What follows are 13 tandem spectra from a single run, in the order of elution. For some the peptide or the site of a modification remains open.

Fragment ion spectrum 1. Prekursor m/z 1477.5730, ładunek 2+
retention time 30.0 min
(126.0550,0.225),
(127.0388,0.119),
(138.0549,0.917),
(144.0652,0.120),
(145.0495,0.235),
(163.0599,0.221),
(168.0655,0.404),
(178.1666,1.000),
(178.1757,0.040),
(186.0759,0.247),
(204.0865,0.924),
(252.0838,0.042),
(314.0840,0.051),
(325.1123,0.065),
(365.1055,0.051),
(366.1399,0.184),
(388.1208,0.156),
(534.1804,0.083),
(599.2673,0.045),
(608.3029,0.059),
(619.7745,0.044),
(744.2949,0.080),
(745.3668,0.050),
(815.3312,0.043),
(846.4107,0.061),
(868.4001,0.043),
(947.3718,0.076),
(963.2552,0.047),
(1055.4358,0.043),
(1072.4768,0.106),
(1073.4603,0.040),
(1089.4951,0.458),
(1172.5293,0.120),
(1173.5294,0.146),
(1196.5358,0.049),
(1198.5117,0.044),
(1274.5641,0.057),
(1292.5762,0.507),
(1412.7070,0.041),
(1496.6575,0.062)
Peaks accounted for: y6 = 608.3029 | y7 = 745.3668 | y8 = 846.4107 | b6 = 744.2949 | b7 = 815.3312 | HexNAc fragment oxonium = 138.0549 | HexNAc fragment oxonium = 144.0652 | HexNAc-2H2O oxonium = 168.0655 | HexNAc-H2O oxonium = 186.0759 | HexNAc oxonium = 204.0865 | HexHexNAc oxonium = 366.1399 | Y0 = 1089.4951 | Y1 = 1292.5762
Possible peptides:
  N(+1864.63)ETHFDAGAK - 90%

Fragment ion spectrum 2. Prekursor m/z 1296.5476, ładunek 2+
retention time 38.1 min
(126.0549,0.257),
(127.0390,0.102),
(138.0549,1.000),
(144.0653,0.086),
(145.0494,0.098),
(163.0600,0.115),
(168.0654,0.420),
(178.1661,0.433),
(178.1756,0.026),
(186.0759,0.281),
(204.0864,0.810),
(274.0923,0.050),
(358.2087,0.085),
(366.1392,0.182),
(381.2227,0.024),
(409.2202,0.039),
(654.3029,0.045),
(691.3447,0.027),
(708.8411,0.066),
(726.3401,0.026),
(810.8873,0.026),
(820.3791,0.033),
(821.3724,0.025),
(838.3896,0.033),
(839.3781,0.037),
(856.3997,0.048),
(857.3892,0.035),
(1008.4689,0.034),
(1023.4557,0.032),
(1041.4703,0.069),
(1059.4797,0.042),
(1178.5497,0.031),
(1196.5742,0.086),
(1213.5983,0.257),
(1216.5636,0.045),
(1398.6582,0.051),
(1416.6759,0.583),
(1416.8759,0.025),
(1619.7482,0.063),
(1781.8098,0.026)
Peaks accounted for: y3 = 358.2087 | y6 = 691.3447 | b4 = 409.2202 | b6 = 654.3029 | b8 = 856.3997 | b8-H2O = 838.3896 | b8-NH3 = 839.3781 | a4 = 381.2227 | HexNAc fragment oxonium = 138.0549 | HexNAc fragment oxonium = 144.0653 | HexNAc-2H2O oxonium = 168.0654 | HexNAc-H2O oxonium = 186.0759 | HexNAc oxonium = 204.0864 | HexHexNAc oxonium = 366.1392 | Y1^2+ = 708.8411 | Y0 = 1213.5983 | Y1 = 1416.6759 | Y2 = 1619.7482 | Y3 = 1781.8098
Possible peptides:
  SIAHN(+1378.48)MTTPNK - 90%

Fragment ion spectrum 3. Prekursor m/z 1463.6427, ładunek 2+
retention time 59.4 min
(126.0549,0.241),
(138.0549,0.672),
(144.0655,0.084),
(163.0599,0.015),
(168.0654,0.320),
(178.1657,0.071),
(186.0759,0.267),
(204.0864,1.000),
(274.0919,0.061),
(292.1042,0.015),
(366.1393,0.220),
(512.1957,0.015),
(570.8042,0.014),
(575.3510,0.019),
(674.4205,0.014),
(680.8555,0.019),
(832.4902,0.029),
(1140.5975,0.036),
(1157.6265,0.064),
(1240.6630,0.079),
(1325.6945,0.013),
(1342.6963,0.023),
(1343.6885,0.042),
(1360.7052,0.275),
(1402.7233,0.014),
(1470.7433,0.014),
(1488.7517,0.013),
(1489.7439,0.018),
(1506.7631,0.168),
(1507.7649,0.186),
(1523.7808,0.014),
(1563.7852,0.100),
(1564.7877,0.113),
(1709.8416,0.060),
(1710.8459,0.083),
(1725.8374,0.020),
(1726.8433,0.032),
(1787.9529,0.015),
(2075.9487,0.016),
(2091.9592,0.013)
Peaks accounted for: y5 = 575.3510 | y6 = 674.4205 | y8 = 832.4902 | HexNAc fragment oxonium = 138.0549 | HexNAc fragment oxonium = 144.0655 | HexNAc-2H2O oxonium = 168.0654 | HexNAc-H2O oxonium = 186.0759 | HexNAc oxonium = 204.0864 | HexHexNAc oxonium = 366.1393 | HexHexNAcFuc oxonium = 512.1957 | Y1^2+ = 680.8555 | Y0 = 1157.6265 | Y1 = 1360.7052 | Y1+Fuc = 1506.7631 | Y2 = 1563.7852 | Y2+Fuc = 1709.8416 | Y3 = 1725.8374 | Y1+Fuc M+1 = 1507.7649 | Y2 M+1 = 1564.7877 | Y2+Fuc M+1 = 1710.8459 | Y3 M+1 = 1726.8433
Possible peptides:
  NPNGTVTVISR with an N-glycan of about 1769 Da, composition not settled - 90%

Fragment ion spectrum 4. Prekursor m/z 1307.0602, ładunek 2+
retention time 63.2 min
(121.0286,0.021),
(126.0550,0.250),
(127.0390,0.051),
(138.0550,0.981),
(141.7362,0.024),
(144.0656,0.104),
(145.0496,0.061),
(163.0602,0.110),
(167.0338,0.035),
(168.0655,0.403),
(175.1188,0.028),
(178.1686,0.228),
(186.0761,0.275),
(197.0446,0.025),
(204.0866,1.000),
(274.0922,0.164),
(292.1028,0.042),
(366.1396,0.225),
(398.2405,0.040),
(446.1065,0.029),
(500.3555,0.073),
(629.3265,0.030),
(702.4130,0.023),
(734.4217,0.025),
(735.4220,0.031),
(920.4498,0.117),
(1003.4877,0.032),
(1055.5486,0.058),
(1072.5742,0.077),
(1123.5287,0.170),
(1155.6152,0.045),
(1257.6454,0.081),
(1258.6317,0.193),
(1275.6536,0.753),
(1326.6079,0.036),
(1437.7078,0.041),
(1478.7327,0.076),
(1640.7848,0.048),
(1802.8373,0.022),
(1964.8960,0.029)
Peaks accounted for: y1 = 175.1188 | y4 = 500.3555 | y6 = 702.4130 | HexNAc fragment oxonium = 138.0550 | HexNAc fragment oxonium = 144.0656 | HexNAc-2H2O oxonium = 168.0655 | HexNAc-H2O oxonium = 186.0761 | HexNAc oxonium = 204.0866 | HexHexNAc oxonium = 366.1396 | Y0 = 1072.5742 | Y1 = 1275.6536 | Y2 = 1478.7327 | Y3 = 1640.7848 | Y4 = 1802.8373 | Y5 = 1964.8960
Possible peptides:
  QGNASDVILR plus an N-glycan near 1541 Da; its composition is open - 90%

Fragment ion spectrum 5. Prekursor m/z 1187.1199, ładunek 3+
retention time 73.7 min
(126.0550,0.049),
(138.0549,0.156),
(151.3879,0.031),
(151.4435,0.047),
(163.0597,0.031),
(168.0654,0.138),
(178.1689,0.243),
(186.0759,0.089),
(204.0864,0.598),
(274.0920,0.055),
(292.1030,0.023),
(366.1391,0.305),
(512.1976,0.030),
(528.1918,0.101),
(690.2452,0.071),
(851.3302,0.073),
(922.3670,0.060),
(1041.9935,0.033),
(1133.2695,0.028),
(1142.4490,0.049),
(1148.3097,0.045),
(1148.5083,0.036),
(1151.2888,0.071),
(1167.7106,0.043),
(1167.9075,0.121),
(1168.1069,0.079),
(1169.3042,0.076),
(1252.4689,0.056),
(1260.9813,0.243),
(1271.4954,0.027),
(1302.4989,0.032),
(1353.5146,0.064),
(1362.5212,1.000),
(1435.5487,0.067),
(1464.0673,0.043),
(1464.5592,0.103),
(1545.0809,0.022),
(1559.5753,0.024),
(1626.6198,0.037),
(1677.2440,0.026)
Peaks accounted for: y7 = 851.3302 | y8 = 922.3670 | y10 = 1142.4490 | y11 = 1271.4954 | y13 = 1559.5753 | HexNAc fragment oxonium = 138.0549 | HexNAc-2H2O oxonium = 168.0654 | HexNAc-H2O oxonium = 186.0759 | HexNAc oxonium = 204.0864 | HexHexNAc oxonium = 366.1391 | HexHexNAcFuc oxonium = 512.1976 | Hex2HexNAc oxonium = 528.1918 | Y0^2+ = 1260.9813 | Y1^2+ = 1362.5212 | Y1+Fuc^2+ = 1435.5487 | Y2^2+ = 1464.0673 | Y3^2+ = 1545.0809 | Y2^2+ M+1 = 1464.5592
Possible peptides:
  GQC(+57.02)ANGTC(+57.02)LC(+57.02)QEGYAGEDC(+57.02)SQR with an N-glycan of about 1038 Da, composition not settled - 90%

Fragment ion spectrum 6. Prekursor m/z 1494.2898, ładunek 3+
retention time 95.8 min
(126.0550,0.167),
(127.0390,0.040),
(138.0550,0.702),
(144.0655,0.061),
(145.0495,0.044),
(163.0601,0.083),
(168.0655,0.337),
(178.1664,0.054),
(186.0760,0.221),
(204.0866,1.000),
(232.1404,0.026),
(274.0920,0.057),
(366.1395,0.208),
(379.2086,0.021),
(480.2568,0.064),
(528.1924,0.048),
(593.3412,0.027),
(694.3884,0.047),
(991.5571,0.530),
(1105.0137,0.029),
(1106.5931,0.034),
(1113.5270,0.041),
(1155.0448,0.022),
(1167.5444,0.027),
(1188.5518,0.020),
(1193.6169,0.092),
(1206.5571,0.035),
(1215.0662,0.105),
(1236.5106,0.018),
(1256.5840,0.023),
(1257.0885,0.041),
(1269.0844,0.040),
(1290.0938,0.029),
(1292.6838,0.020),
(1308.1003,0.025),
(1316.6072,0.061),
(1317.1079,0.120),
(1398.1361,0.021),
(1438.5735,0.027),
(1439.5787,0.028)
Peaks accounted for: no assignments
Possible peptides: unknown

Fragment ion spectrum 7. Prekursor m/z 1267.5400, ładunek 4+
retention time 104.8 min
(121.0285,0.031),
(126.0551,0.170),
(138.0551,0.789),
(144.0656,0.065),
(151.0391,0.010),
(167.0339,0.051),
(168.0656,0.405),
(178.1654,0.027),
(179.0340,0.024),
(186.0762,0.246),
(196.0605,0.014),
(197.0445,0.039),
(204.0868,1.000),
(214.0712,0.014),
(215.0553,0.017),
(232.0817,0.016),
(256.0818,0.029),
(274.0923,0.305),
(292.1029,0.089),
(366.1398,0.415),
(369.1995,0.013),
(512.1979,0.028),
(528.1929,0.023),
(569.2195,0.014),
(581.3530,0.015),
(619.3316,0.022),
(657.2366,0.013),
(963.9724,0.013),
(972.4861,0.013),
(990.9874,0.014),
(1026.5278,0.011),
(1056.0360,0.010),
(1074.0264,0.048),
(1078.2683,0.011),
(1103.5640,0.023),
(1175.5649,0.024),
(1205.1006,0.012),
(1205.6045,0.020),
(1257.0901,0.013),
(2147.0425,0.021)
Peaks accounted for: no assignments
Possible peptides: no confident match

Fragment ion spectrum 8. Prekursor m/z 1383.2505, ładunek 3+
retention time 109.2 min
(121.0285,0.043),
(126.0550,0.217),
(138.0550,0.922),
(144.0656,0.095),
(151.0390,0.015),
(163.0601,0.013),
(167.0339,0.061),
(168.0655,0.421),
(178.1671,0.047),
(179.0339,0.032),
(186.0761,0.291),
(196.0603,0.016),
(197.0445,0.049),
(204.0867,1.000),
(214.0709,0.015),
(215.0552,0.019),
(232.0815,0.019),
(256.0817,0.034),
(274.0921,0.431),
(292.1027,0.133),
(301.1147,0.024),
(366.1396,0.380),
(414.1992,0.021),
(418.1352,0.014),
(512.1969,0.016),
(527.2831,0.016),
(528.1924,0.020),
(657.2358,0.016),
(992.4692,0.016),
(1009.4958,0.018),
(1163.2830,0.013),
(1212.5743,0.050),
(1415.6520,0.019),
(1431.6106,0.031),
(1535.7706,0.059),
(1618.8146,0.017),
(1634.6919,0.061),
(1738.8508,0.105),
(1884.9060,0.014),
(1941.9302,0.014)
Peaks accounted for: y9 = 1009.4958 | b3 = 301.1147 | b4 = 414.1992 | b5 = 527.2831 | y9-NH3 = 992.4692 | HexNAc fragment oxonium = 138.0550 | HexNAc fragment oxonium = 144.0656 | HexNAc-2H2O oxonium = 168.0655 | HexNAc-H2O oxonium = 186.0761 | HexNAc oxonium = 204.0867 | NeuAc-H2O oxonium = 274.0921 | NeuAc oxonium = 292.1027 | HexHexNAc oxonium = 366.1396 | HexHexNAcFuc oxonium = 512.1969 | Hex2HexNAc oxonium = 528.1924 | HexHexNAcNeuAc oxonium = 657.2358 | Y0 = 1535.7706 | Y1 = 1738.8508 | Y1+Fuc = 1884.9060 | Y2 = 1941.9302
Possible peptides:
  DGQLLPSSNYSNIK with an N-glycan of about 2612 Da, composition not settled - 90%

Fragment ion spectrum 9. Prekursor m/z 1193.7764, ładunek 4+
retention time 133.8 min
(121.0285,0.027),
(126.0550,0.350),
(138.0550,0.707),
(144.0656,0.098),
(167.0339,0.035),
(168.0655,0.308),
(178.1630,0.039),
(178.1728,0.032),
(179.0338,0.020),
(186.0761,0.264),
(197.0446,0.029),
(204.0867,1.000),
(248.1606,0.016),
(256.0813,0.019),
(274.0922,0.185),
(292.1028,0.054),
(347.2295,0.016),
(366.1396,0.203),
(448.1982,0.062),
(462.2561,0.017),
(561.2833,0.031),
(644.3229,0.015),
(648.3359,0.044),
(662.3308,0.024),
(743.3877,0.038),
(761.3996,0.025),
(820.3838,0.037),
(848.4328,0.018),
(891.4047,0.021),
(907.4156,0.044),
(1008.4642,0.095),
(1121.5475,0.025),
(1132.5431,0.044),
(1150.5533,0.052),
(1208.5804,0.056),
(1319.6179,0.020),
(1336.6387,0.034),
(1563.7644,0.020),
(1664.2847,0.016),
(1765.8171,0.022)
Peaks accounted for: y2 = 248.1606 | y3 = 347.2295 | y4 = 462.2561 | y5 = 648.3359 | y7 = 820.3838 | y8 = 907.4156 | y9 = 1008.4642 | y10 = 1121.5475 | y11 = 1208.5804 | y12 = 1336.6387 | y14 = 1563.7644 | b3 = 448.1982 | b4 = 561.2833 | b5 = 662.3308 | b6 = 761.3996 | b7 = 848.4328 | b10 = 1150.5533 | y12-NH3 = 1319.6179 | b5-H2O = 644.3229 | b6-H2O = 743.3877 | b10-H2O = 1132.5431 | HexNAc fragment oxonium = 138.0550 | HexNAc fragment oxonium = 144.0656 | HexNAc-2H2O oxonium = 168.0655 | HexNAc-H2O oxonium = 186.0761 | HexNAc oxonium = 204.0867 | HexHexNAc oxonium = 366.1396 | Y0^2+ = 1664.2847 | Y1^2+ = 1765.8171
Possible peptides:
  FYHITVSSSQPNSSNDNIQSITSGDWDVTK with an N-glycan of about 1445 Da, composition not settled - 90%

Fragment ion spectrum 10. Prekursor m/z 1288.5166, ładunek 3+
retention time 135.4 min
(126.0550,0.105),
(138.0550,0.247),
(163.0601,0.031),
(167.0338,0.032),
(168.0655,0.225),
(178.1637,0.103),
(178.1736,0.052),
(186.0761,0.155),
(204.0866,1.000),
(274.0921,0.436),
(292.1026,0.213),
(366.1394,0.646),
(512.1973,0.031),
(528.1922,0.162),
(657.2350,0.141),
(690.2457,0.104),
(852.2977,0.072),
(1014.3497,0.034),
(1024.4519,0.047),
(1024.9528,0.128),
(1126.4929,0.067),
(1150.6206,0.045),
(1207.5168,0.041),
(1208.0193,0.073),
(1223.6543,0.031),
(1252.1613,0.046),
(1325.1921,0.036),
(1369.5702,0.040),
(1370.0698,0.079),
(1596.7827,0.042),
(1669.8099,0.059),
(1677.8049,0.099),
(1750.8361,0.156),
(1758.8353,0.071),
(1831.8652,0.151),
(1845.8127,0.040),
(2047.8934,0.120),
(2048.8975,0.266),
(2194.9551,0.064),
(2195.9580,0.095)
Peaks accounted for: no assignments
Possible peptides: not identified

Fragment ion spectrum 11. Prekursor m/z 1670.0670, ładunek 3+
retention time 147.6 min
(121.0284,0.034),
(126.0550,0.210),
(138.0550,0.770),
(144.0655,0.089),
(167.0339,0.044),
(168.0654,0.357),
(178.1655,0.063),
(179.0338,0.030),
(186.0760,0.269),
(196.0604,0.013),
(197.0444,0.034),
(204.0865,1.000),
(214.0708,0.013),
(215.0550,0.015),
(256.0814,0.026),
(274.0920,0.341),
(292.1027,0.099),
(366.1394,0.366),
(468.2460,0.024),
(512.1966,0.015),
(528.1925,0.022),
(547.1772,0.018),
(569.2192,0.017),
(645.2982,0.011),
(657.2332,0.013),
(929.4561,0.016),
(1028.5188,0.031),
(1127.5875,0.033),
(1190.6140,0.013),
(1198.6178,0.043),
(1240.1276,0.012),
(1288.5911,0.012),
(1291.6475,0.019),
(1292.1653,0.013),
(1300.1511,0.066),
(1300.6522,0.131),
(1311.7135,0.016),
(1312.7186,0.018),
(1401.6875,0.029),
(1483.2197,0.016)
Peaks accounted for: y4 = 468.2460 | b7 = 929.4561 | b8 = 1028.5188 | b9 = 1127.5875 | b10 = 1198.6178 | b11 = 1311.7135 | HexNAc fragment oxonium = 138.0550 | HexNAc fragment oxonium = 144.0655 | HexNAc-2H2O oxonium = 168.0654 | HexNAc-H2O oxonium = 186.0760 | HexNAc oxonium = 204.0865 | NeuAc-H2O oxonium = 274.0920 | NeuAc oxonium = 292.1027 | HexHexNAc oxonium = 366.1394 | HexHexNAcFuc oxonium = 512.1966 | Hex2HexNAc oxonium = 528.1925 | HexHexNAcNeuAc oxonium = 657.2332 | Y1^2+ = 1300.1511 | Y2^2+ = 1401.6875 | Y1^2+ M+1 = 1300.6522 | b11 M+1 = 1312.7186
Possible peptides:
  YIITWDHVVALSNESTVTGYK with an N-glycan of about 2612 Da, composition not settled - 90%

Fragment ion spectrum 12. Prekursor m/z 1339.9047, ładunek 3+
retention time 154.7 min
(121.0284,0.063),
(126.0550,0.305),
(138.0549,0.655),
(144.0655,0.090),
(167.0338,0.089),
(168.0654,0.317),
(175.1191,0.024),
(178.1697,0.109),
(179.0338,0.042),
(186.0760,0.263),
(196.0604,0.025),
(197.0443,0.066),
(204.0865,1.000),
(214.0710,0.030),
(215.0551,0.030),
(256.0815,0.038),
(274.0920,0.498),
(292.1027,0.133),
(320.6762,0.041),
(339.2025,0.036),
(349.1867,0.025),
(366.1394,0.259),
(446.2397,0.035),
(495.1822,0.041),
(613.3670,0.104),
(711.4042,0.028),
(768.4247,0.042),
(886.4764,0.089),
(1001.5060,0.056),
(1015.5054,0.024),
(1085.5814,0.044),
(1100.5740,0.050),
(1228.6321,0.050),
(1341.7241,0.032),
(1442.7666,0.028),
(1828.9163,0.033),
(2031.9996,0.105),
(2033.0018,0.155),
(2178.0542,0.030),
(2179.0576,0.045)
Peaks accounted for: y1 = 175.1191 | y5 = 613.3670 | y7 = 886.4764 | y8 = 1001.5060 | y9 = 1100.5740 | y10 = 1228.6321 | y11 = 1341.7241 | y12 = 1442.7666 | HexNAc fragment oxonium = 138.0549 | HexNAc fragment oxonium = 144.0655 | HexNAc-2H2O oxonium = 168.0654 | HexNAc-H2O oxonium = 186.0760 | HexNAc oxonium = 204.0865 | NeuAc-H2O oxonium = 274.0920 | NeuAc oxonium = 292.1027 | HexHexNAc oxonium = 366.1394 | Y0 = 1828.9163 | Y1 = 2031.9996 | Y1+Fuc = 2178.0542 | Y1 M+1 = 2033.0018 | Y1+Fuc M+1 = 2179.0576
Possible peptides:
  SGGN(+2188.78)ATLQVDSWPVIER - 90%

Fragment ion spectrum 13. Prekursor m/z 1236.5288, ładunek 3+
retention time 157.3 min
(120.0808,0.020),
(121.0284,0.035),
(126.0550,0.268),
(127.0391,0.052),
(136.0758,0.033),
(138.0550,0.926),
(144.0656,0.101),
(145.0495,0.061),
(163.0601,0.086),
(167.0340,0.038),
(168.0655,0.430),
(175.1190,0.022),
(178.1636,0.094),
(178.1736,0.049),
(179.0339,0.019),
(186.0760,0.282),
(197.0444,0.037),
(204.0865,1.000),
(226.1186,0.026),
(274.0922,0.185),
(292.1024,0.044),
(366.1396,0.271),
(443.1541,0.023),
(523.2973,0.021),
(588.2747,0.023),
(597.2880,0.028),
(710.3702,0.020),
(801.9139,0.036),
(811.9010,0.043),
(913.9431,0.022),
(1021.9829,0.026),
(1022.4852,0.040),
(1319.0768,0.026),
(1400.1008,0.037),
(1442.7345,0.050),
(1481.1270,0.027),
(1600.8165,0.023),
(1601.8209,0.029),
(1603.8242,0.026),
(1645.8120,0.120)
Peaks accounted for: no assignments
Possible peptides: no reliable match

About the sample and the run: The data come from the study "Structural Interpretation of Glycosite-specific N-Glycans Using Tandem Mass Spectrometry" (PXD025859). For digestion, trypsin was used. Instrument used: Orbitrap Fusion Lumos. Fragmentation used: HCD.